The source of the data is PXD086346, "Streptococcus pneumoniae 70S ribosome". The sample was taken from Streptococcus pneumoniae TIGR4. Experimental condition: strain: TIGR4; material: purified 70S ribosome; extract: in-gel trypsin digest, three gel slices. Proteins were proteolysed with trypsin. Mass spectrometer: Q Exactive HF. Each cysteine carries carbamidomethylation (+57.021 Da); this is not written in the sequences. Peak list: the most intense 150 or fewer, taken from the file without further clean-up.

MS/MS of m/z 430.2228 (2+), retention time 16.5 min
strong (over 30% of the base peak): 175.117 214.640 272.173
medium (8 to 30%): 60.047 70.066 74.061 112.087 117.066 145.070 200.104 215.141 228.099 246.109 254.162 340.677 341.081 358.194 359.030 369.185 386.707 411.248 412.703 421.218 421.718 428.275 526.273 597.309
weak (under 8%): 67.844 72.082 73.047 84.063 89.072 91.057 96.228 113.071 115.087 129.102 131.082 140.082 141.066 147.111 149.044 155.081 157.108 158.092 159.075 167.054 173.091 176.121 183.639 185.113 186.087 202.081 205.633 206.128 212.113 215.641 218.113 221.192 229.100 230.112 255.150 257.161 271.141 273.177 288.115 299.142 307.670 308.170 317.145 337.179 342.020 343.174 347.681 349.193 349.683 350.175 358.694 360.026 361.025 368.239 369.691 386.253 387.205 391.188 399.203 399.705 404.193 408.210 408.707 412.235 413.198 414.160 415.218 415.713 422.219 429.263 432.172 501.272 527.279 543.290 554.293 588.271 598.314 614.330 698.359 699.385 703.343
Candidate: SGTADRPR [0.99]
Elemental formula: C33H58N14O13; Monoisotopic mass: 858.4308 Da; Intensity explained: 49%; Backbone bonds with an ion: 7 of 7; Protein match: Large ribosomal subunit protein uL18 (rplR, Q97SU6); Taxon: Streptococcus pneumoniae; Neutral mass: 858.431 Da; Specificity: one end was not made by the enzyme
Peaks accounted for: imm P = 70.066, imm T = 74.061, imm R-NH3 = 112.087, a2 = 117.066, y1-H2O = 157.108, y1-NH3 = 158.092, y1 = 175.117, y1 13C = 176.121, a3 = 218.113, b3-H2O = 228.099, b3-H2O 13C = 229.100, int. GTA = 230.112, b3 = 246.109, y2-H2O = 254.162, y2-NH3 = 255.150, y2 = 272.173, y2 13C = 273.177, y5^2+ = 307.670, y5^2+ 13C = 308.170, b4 = 317.145, int. ADR = 343.174, y6-H2O^2+ = 349.193, y6-NH3^2+ = 349.683, y6^2+ = 358.194, y6^2+ 13C = 358.694, int. DRP = 369.185, y7^2+ = 386.707, y7^2+ 13C = 387.205, y3-NH3 = 411.248, b5-H2O = 414.160, precursor-H2O^2+ = 421.218, precursor-H2O^2+ 13C = 421.718, precursor-H2O^2+ 13C2 = 422.219, y3 = 428.275, b5 = 432.172, y4-NH3 = 526.273, y4-NH3 13C = 527.279, y4 = 543.290, b6 = 588.271, y5-NH3 = 597.309, y5-NH3 13C = 598.314, y5 = 614.330, y6-NH3 = 698.359